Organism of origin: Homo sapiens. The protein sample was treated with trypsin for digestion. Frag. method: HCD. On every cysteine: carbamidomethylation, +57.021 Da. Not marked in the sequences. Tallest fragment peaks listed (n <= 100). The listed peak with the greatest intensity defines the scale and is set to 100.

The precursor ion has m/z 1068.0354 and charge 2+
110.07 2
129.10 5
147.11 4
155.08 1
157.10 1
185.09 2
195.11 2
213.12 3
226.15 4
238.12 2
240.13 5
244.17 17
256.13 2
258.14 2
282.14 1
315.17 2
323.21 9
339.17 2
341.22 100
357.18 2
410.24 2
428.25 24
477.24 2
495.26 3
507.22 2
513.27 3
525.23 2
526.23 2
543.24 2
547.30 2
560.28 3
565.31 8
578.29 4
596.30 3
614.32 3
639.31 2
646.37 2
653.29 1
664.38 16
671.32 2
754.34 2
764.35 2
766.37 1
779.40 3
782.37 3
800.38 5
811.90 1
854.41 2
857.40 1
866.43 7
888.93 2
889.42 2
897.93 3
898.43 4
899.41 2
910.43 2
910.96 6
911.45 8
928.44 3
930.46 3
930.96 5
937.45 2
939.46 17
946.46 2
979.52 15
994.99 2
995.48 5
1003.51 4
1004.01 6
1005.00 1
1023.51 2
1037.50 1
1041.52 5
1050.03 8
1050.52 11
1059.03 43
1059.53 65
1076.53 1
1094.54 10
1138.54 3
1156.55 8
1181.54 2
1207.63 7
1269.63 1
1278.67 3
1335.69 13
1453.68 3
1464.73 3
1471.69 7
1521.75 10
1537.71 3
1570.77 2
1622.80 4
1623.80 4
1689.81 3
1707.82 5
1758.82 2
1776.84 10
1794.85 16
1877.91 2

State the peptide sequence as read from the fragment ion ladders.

Precursor record: m/z 1068.0354 | charge 2+ | neutral mass 2134.056 Da.

y series, read from the C-terminus, starting from water plus a proton (19.018):
y1 147.11: +128.09 = K
y2 244.17: +97.06 = P
y3 341.22: +97.05 = P
y4 428.25: +87.03 = S
y5 565.31: +137.06 = H
y6 664.38: +99.07 = V
y7 779.40: +115.02 = D
y8 866.43: +87.03 = S
y9 979.52: +113.09 = L/I
y10 1094.54: +115.02 = D
y11 1207.63: +113.09 = L/I
y12 1278.67: +71.04 = A
y13 1335.69: +57.02 = G
y14 1464.73: +129.04 = E
y15 1521.75: +57.02 = G
y16 1622.80: +101.05 = T
y 1877.91: +255.11 = a gap that this step does not resolve
Interval from the last y ion to the full peptide (MH+): 257.15 = a gap that may be E + K, or R + T (this step gives no order)

b series from the N-terminal end, starting value H+ (1.007):
b2 258.14: +257.13 = a gap that may be A + W, or E + K, or R + T (this step gives no order)
b3 315.17: +57.03 = G
b5 513.27: +198.10 = a gap that may be P + T (this step gives no order)
b6 614.32: +101.05 = T
b 800.38: +186.06 = a gap that may be W, or A + D, or E + G (this step gives no order)
b 857.40: +57.02 = G
b 928.44: +71.04 = A
b 1041.52: +113.08 = L/I
b 1156.55: +115.03 = D
b 1269.63: +113.08 = L/I
b 1471.69: +202.06 = a gap that may be A + M, or D + S (this step gives no order)
b 1570.77: +99.08 = V
b 1707.82: +137.05 = H
b 1794.85: +87.03 = S
From the end of the b ladder to the whole peptide (MH+, less water): 322.20 = a gap that this step does not resolve

Reading, N- to C-terminus: (257.13 Da)G(198.10 Da)TGEGALDLSDVHSPPK (unresolved stretches are given as masses). L is written for L/I.

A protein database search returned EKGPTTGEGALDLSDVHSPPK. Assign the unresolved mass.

257.13 = EK (calculated 257.138)
198.10 = PT (calculated 198.100)
Total: 2134.054 Da calculated, 2134.056 Da from the precursor.

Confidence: secure, 99%
Fragment ions: 341.22: y3 | 1059.53: precursor-NH3²⁺ | 1059.03: precursor-H2O²⁺ | 428.25: y4 | 244.17: y2 | 939.46: y19²⁺ | 664.38: y6 | 1794.85: b18 | 979.52: y9 | 1335.69: y13 | 1521.75: y15 | 1776.84: b18-H2O | 1094.54: y10 | 323.21: y3-H2O | 911.45: y18²⁺ 13C | 1156.55: b12 | 565.31: y5 | 1207.63: y11 | 866.43: y8 | 1471.69: b15 | 910.96: y18²⁺ | 1004.01: y20²⁺ 13C | 1707.82: b17 | 800.38: b8 | 240.13: b2-H2O | 129.10: y1-H2O | 1041.52: b11 | 930.96: y19-NH3²⁺ | 1623.80: y16 13C | 1622.80: y16 | 898.43: b18²⁺ 13C | 226.15: y2-H2O | 1003.51: y20²⁺ | 147.11: y1 | 930.46: y19-H2O²⁺ | 596.30: b6-H2O | 614.32: b6 | 779.40: y7 | 928.44: b10 | 897.93: b18²⁺ | 1464.73: y14 | 1138.54: b12-H2O | 1689.81: b17-H2O | 782.37: b8-H2O | 1278.67: y12 | 1453.68: b15-H2O | 495.26: b5-H2O | 513.27: b5 | 410.24: y4-H2O | 547.30: y5-H2O | 889.42: b18-H2O²⁺ 13C | 1570.77: b16 | 185.09: SP internal | 315.17: b3 | 543.24: PTTGEG internal | 110.07: imm(H) | 646.37: y6-H2O | 195.11: PP internal | 1023.51: b11-H2O | 910.43: b10-H2O | 888.93: b18-H2O²⁺ | 946.46: b19²⁺ | 854.41: b17²⁺ | 256.13: GPT internal | 258.14: b2 | 937.45: b19-H2O²⁺ | 357.18: GPTT internal | 1877.91: y19 | 238.12: GPT-H2O internal | 994.99: b20²⁺ | 155.08: GP internal | 1269.63: b13 | 811.90: y16²⁺ | 157.10: SP-CO internal | 1076.53: y10-H2O | 857.40: b9 | 282.14: SPP internal